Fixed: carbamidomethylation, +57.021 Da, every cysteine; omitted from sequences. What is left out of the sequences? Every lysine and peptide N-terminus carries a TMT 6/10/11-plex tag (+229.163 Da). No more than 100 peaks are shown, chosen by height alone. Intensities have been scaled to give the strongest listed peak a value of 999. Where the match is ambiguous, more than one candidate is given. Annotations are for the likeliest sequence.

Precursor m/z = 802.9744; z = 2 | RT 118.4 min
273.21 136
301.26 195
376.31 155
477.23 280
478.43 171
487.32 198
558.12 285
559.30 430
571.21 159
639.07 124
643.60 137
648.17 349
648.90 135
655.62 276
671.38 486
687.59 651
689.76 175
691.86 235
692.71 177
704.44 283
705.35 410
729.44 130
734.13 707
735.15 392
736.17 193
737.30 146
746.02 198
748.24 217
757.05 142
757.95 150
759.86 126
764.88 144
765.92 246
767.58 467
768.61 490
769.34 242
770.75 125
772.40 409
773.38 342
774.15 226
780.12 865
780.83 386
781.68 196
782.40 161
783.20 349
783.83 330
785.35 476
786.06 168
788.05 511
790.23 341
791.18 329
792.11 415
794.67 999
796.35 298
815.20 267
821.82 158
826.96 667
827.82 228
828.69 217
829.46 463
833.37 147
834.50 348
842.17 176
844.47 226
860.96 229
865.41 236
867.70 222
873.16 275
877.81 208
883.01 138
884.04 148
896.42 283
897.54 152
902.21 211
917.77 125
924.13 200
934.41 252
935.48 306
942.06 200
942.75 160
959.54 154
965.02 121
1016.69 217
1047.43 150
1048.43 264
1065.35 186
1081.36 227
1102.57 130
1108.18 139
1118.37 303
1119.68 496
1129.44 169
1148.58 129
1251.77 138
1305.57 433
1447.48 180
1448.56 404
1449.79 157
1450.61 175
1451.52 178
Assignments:
| m/z | ion |
|---|---|
| 376.31 | y1 +K |
| 477.23 | y2 +T |
| 704.44 | y5 +GGI |
| 833.37 | y6 +E |
| 934.41 | y7 +T |
| 1047.43 | y8 +I |
| 1118.37 | y9 +A |
| 301.26 | b1 +A |
| 487.32 | b2 +W |
| 671.38 | b4 +AI |
| 772.40 | b5 +T |
| 273.21 | a1 |
ID: AWAITEGGITK
Estimated confidence: 99%
PTMs: only the fixed ones | Chemical formula: C68[13C]8H123N15[15N]2O20 | Calculated monoisotopic mass: 1603.9339 Da | Error: +0.2 ppm | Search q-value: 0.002

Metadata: Organisms in this study: Homo sapiens and Mus musculus. Sample details: material: hippocampus; tmt channels: Ubqln2 knockout and wild type littermates mixed; method: TMT10-plex SPS-MS3, Orbitrap Fusion; fraction: 3. Proteins were digested with trypsin. Fragmentation used: CID. Fragment m/z values are accurate only to about 0.5.